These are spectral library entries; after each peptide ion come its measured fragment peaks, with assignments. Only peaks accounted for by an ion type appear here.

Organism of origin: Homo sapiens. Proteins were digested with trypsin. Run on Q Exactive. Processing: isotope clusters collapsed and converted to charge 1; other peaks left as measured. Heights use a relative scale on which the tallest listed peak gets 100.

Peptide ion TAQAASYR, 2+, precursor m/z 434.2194
145.10	53	a2
155.08	7	b2-H2O
158.09	5	y1-NH3
173.09	35	b2
175.12	24	y1
200.10	8	AQ internal
338.18	9	y2
339.17	49	y6-H2O^2
425.22	24	y3
496.25	50	y4
567.29	100	y5
678.32	19	y6-NH3
695.35	100	y6
Match confidence: very high